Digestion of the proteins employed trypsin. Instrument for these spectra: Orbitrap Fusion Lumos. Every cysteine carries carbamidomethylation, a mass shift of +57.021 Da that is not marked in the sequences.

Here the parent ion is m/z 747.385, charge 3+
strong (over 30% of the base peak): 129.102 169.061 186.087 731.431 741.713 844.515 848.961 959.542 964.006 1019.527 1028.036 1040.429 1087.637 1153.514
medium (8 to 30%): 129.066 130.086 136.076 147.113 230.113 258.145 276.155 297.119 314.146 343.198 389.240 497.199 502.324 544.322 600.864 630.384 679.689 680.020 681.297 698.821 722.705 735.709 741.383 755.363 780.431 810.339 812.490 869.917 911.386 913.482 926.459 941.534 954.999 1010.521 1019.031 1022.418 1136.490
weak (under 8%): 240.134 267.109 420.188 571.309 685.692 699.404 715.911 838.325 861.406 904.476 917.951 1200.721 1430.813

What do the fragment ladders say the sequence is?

Charge 3+ and m/z 747.385 put the neutral mass of the precursor at 2239.133 Da.

y fragments, read from the C-terminus, starting with one water and one proton (19.018):
y1 147.113: +128.095 = K
y2 276.155: +129.042 = E
y3 389.240: +113.085 = L/I
y4 502.324: +113.084 = L/I
y5 630.384: +128.060 = Q
y6 731.431: +101.047 = T
y7 844.515: +113.084 = L/I
y8 959.542: +115.027 = D
y9 1087.637: +128.095 = K
y10 1200.721: +113.084 = L/I
y12 1430.813: +230.092 = a mass that would fit E + T, or M + V
Subtracting the last y ion from MH+: 809.33 = an unread stretch

From the N-terminus, the b series, with one proton (1.007) as its origin:
b2 186.087: +185.080 = a mass that would fit A + N, or G + Q
b3 314.146: +128.059 = Q
b? 681.297: +367.151 = an unread stretch
b? 810.339: +129.042 = E
b? 911.386: +101.047 = T
b? 1040.429: +129.043 = E
b? 1153.514: +113.085 = L/I

These singly charged ions give only part of the sequence: <gap 185.080>Q<gap 367.151>ETELKDLTQLLEK. Each L may be isoleucine.

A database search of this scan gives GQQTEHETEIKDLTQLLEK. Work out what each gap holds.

185.080 = GQ (calculated 185.080)
367.151 = TEH (calculated 367.149)
The whole peptide comes to 2239.133 Da, against 2239.133 measured.

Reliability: 0.99
Labelled peaks:
y1-H2O: 129.10
y1-NH3: 130.09
y1: 147.11
b2-NH3: 169.06
b2: 186.09
internal QT: 230.11
y2-H2O: 258.15
internal EH: 267.11
y2: 276.16
b3-NH3: 297.12
b3: 314.15
internal LTQ: 343.20
y3: 389.24
internal TEHE: 497.20
y4: 502.32
y9++: 544.32
y10++: 600.86
y5: 630.38
b6: 681.30
y17+++: 685.69
b12++: 698.82
y12++: 715.91
y6: 731.43
precursor-H2O+++: 741.38
precursor-NH3+++: 741.71
b13++: 755.36
y13++: 780.43
b7: 810.34
y7: 844.52
y14++: 848.96
b15-NH3++: 861.41
b15++: 869.92
y15-H2O++: 904.48
b8: 911.39
y15++: 913.48
b16-NH3++: 917.95
b16++: 926.46
y8-H2O: 941.53
y16-H2O++: 955.00
y8: 959.54
y16++: 964.01
y17-H2O++: 1019.03
y17-NH3++: 1019.53
b9-H2O: 1022.42
y17++: 1028.04
b9: 1040.43
y9: 1087.64
b10-NH3: 1136.49
b10: 1153.51
y10: 1200.72
y12: 1430.81